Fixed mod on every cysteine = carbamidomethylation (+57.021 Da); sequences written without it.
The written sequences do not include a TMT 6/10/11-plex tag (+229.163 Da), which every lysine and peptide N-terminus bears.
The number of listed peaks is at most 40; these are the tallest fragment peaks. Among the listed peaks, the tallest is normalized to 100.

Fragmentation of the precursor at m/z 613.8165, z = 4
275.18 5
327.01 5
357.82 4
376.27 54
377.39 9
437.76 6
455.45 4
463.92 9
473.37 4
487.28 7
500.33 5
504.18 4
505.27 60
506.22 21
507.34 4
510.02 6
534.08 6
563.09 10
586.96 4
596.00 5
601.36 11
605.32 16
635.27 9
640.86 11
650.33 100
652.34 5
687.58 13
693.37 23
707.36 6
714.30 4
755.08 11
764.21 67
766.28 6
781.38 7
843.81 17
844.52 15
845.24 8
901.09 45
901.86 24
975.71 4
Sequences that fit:
- LEELCAMLHSICNFEK: 99%
Mods: only the fixed ones
Error: +0.1 ppm
Explained intensity: 52%
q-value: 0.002
Source protein: valine--tRNA ligase (PAPYR_5117, A0ABQ8UM49)
Protein positions: 1003-1018
Measured neutral mass: 2451.237 Da
Order not shown by the fragments: L1-E3, C5-S10
Ion assignments:
275.18 5 ?
327.01 5 ?
357.82 4 ?
376.27 54 y_1+
377.39 9 y_1+ isotope
437.76 6 ?
455.45 4 ?
463.92 9 y_5++
473.37 4 ?
487.28 7 y_2-H2O+
500.33 5 ?
504.18 4 ?
505.27 60 y_2+
506.22 21 y_2+ isotope
507.34 4 ?
510.02 6 ?
534.08 6 ?
563.09 10 ?
586.96 4 ?
596.00 5 ?
601.36 11 b_3+
605.32 16 ?
635.27 9 y_3-NH3+
640.86 11 ?
650.33 100 ?
652.34 5 y_3+
687.58 13 ?
693.37 23 ?
707.36 6 b_10++
714.30 4 b_4+
755.08 11 ?
764.21 67 b_11++
766.28 6 y_4+
781.38 7 ?
843.81 17 b_12++
844.52 15 ?
845.24 8 ?
901.09 45 b_13++
901.86 24 ?
975.71 4 ?

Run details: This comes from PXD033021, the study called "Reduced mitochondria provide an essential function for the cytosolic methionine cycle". The material is from Paratrimastix pyriformis. Experimental condition: material: cells; tmt channels: differential centrifugation subcellular fractions (LOPIT). Digestion of the proteins employed trypsin. Instrument: Orbitrap Fusion, CID. MS2 resolution: low (0.5 m/z tolerance).